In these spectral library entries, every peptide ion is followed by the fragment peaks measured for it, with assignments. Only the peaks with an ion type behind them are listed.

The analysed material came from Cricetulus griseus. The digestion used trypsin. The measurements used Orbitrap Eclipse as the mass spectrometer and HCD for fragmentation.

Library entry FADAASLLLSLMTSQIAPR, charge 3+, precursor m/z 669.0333
```
175.119 = 153 <y1>;
191.118 = 206 <a2>;
201.124 = 85 <int. SL>;
219.113 = 188 <b2>;
255.146 = 72 <y2-NH3>;
258.109 = 68 <int. ADA>;
272.172 = 798 <y2>;
296.197 = 93 <int. SLL-H2O>;
314.208 = 77 <int. SLL>;
334.140 = 191 <b3>;
343.209 = 534 <y3>;
405.178 = 108 <b4>;
456.293 = 393 <y4>;
476.215 = 90 <b5>;
545.237 = 67 <b6-H2O>;
563.247 = 70 <b6>;
584.353 = 253 <y5>;
658.321 = 189 <b7-H2O>;
671.385 = 585 <y6>;
676.331 = 220 <b7>;
771.407 = 124 <b8-H2O>;
772.431 = 999 <y7>;
789.415 = 285 <b8>;
885.465 = 96 <y8-H2O>;
902.499 = 115 <b9>;
903.474 = 883 <y8>;
971.521 = 230 <b10-H2O>;
1016.557 = 225 <y9>;
1084.604 = 73 <b11-H2O>;
1085.588 = 144 <y10-H2O>;
1103.588 = 398 <y10>;
1216.670 = 115 <y11>
```
Assignment confidence: very strong, 99%

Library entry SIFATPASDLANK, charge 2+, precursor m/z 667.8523
```
120.081 = 174 <Imm-F>;
129.102 = 89 <y1-H2O>;
147.113 = 53 <y1>;
173.129 = 409 <a2>;
191.118 = 44 <int. FA-CO>;
201.124 = 274 <b2>;
219.113 = 137 <int. FA>;
261.157 = 46 <y2>;
302.151 = 49 <int. FAT-H2O>;
320.161 = 120 <int. FAT>;
332.195 = 48 <y3>;
348.193 = 207 <b3>;
408.218 = 129 <y8²⁺>;
419.230 = 90 <b4>;
445.278 = 63 <y4>;
449.736 = 120 <y9-H2O²⁺>;
458.742 = 91 <y9²⁺>;
485.255 = 53 <y10-H2O²⁺>;
502.267 = 48 <b5-H2O>;
520.279 = 54 <b5>;
555.279 = 42 <int. PASDLA>;
558.790 = 123 <y11-H2O²⁺>;
647.338 = 74 <y6>;
658.847 = 44 <prec-H2O²⁺>;
718.375 = 58 <y7>;
798.403 = 44 <y8-NH3>;
815.428 = 999 <y8>;
916.476 = 300 <y9>;
969.502 = 41 <y10-H2O>;
987.513 = 227 <y10>;
1134.581 = 227 <y11>
```
Assignment confidence: very strong, 99%

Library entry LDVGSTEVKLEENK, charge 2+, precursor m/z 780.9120
```
147.113 = 125 <y1>;
201.124 = 121 <a2>;
229.119 = 404 <b2>;
261.156 = 289 <y2>;
390.199 = 96 <y3>;
519.243 = 160 <y4>;
588.810 = 105 <y10²⁺>;
617.320 = 490 <y11²⁺>;
632.326 = 242 <y5>;
666.855 = 999 <y12²⁺>;
724.368 = 299 <y13²⁺>;
760.421 = 322 <y6>;
771.903 = 181 <prec-H2O²⁺>;
859.489 = 244 <y7>;
988.532 = 180 <y8>;
1072.551 = 120 <y9-NH3>;
1089.580 = 280 <y9>;
1171.621 = 91 <b11>;
1176.612 = 211 <y10>;
1233.633 = 587 <y11>;
1300.662 = 111 <b12>;
1332.700 = 109 <y12>
```
Assignment confidence: very strong, 99%

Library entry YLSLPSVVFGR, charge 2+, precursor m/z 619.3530
```
120.081 = 43 <Imm-F>;
136.076 = 294 <Imm-Y>;
173.129 = 26 <int. LS-CO>;
175.119 = 56 <y1>;
201.123 = 47 <int. LS>;
249.160 = 414 <a2>;
277.155 = 226 <b2>;
346.177 = 286 <b3-H2O>;
364.187 = 198 <b3>;
379.209 = 27 <y3>;
381.219 = 134 <y7²⁺>;
437.761 = 15 <y8²⁺>;
459.261 = 43 <b4-H2O>;
478.277 = 37 <y4>;
577.346 = 24 <y5>;
664.379 = 51 <y6>;
744.406 = 18 <y7-NH3>;
761.431 = 999 <y7>;
874.515 = 81 <y8>;
961.547 = 569 <y9>;
1074.631 = 34 <y10>
```
Assignment confidence: very strong, 99%

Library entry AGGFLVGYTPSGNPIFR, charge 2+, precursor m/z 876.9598
```
175.119 = 77 <y1>;
305.162 = 183 <y2-NH3>;
333.157 = 182 <b4>;
375.204 = 91 <int. GGFL>;
418.246 = 231 <y3-NH3>;
446.241 = 279 <b5>;
517.315 = 130 <a6>;
532.325 = 65 <y4>;
545.310 = 91 <b6>;
887.475 = 637 <y8>;
988.523 = 353 <y9>;
1151.587 = 194 <y10>;
1208.608 = 999 <y11>;
1307.677 = 324 <y12>;
1420.760 = 56 <y13>
```
Assignment confidence: very strong, 99%